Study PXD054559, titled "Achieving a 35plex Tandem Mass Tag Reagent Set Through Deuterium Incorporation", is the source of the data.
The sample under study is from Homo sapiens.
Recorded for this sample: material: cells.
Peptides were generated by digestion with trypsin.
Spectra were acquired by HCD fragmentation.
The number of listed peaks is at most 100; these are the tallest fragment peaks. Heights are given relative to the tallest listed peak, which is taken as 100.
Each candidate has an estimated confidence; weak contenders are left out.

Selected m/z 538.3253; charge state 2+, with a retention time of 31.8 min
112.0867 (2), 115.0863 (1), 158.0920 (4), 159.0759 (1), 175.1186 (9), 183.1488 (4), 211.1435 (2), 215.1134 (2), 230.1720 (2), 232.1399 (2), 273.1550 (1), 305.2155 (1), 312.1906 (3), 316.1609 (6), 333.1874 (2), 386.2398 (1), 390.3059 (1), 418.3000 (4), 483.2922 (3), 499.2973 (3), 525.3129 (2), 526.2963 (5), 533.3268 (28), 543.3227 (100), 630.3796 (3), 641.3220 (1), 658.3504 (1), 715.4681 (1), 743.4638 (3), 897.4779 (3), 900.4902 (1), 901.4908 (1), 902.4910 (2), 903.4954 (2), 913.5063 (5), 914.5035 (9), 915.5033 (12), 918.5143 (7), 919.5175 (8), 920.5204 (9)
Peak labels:
* 112.0867 = R-NH3 immonium
* 158.0920 = y1-NH3
* 159.0759 = int TG
* 175.1186 = y1
* 183.1488 = int PI-CO
* 211.1435 = int PI
* 215.1134 = y2-NH3
* 232.1399 = y2
* 305.2155 = cleaved tag
* 312.1906 = int PIT
* 316.1609 = y3-NH3
* 333.1874 = y3
* 390.3059 = a1
* 418.3000 = b1
* 525.3129 = y5-H2O
* 526.2963 = y5-NH3
* 533.3268 = b2
* 543.3227 = y5
* 630.3796 = b3
* 641.3220 = y6-NH3
* 658.3504 = y6
* 715.4681 = a4
* 743.4638 = b4
Proposed sequence: (tmtpro)-LDPITGR
Est. probability: 99%
Lower-ranked matches: n/a
Modified residues: a TMTpro tag on the N-terminus
Intensity explained: 73%
Backbone bonds with an ion: 6 of 6
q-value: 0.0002
Protein match: Heterogeneous nuclear ribonucleoprotein D0 (HNRNPD, Q14103)
Residues: 130-136
Taxon: Homo sapiens